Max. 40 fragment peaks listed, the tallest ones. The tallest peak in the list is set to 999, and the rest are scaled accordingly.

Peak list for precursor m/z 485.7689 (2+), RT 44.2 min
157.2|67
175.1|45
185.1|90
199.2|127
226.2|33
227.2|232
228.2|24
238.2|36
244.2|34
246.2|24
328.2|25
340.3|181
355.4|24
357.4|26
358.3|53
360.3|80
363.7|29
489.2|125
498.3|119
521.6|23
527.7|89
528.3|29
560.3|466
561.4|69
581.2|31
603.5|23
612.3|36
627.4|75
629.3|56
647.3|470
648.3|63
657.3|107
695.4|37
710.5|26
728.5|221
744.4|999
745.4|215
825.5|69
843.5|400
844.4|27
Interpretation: ILPSAENAR, 99%
Elemental formula: C41H71N13O14 | Calculated mass: 969.5243 Da | Precursor mass error: -1.1 ppm | Bonds covered: 7 of 8 | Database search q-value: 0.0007 | Precursor neutral mass: 969.523 Da | Order not shown by the fragments: none
Peak labels:
157.2|67 <?>
175.1|45 <y1>
185.1|90 <?>
199.2|127 <a2>
226.2|33 <?>
227.2|232 <b2>
228.2|24 <?>
238.2|36 <?>
244.2|34 <?>
246.2|24 <y2>
328.2|25 <?>
340.3|181 <?>
355.4|24 <?>
357.4|26 <?>
358.3|53 <?>
360.3|80 <y3>
363.7|29 <?>
489.2|125 <y4>
498.3|119 <?>
521.6|23 <?>
527.7|89 <?>
528.3|29 <?>
560.3|466 <y5>
561.4|69 <y5+i>
581.2|31 <?>
603.5|23 <?>
612.3|36 <?>
627.4|75 <?>
629.3|56 <y6-H2O>
647.3|470 <y6>
648.3|63 <y6+i>
657.3|107 <?>
695.4|37 <?>
710.5|26 <?>
728.5|221 <?>
744.4|999 <y7>
745.4|215 <y7+i>
825.5|69 <?>
843.5|400 <?>
844.4|27 <?>

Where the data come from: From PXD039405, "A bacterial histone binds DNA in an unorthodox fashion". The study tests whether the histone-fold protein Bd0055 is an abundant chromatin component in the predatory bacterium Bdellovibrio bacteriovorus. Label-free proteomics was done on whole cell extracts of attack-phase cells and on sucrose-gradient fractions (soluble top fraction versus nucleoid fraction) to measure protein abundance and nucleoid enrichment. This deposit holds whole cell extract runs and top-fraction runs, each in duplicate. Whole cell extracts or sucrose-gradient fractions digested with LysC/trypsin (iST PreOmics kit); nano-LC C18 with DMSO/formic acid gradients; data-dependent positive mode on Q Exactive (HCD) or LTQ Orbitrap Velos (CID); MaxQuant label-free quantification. Sample details: organism: Bdellovibrio bacteriovorus; material: cells; extract: sucrose gradient top fraction (soluble cytosolic proteins); method: LTQ Orbitrap Velos, CID, 120 min stepped gradient. Enzyme used for proteolysis: trypsin. Dissociation method: CID. Fragment masses are of low resolution, good to about 0.5 m/z.